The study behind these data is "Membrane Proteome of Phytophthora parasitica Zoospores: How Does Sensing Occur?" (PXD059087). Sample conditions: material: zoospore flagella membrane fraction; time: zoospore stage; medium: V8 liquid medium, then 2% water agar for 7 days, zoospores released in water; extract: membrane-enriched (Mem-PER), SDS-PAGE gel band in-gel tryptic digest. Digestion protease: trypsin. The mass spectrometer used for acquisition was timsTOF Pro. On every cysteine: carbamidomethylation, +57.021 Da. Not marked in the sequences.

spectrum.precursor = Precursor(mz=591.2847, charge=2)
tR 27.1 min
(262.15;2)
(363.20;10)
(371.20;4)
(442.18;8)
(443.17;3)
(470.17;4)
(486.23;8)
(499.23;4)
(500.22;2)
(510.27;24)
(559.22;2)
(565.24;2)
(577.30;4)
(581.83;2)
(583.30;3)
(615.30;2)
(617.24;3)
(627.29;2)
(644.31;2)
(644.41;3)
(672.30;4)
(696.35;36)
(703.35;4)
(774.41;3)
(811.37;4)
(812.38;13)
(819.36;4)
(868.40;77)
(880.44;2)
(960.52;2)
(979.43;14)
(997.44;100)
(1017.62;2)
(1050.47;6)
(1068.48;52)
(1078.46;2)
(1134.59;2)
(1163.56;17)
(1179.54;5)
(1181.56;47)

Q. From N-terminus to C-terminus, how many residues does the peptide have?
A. It contains 10 residues.

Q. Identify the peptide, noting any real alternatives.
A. LAEGDWFTSR
Reliability: confident, 99%

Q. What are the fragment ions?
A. 262.15 (y(2)); 363.20 (y(3)); 499.23 (y(8) 2+); 510.27 (y(4)); 644.31 (a(6)); 672.30 (b(6)); 696.35 (y(5)); 811.37 (y(6)); 819.36 (b(7)); 868.40 (y(7)); 979.43 (y(8)-H2O); 997.44 (y(8)); 1050.47 (y(9)-H2O); 1068.48 (y(9)); 1181.56 (precursor)

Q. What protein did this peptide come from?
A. Serine/threonine-protein phosphatase 2A 65 kDa regulatory subunit A gamma isoform (AM587_10004759, W2KR77), residues 128 to 137 (shared; other genes: 2).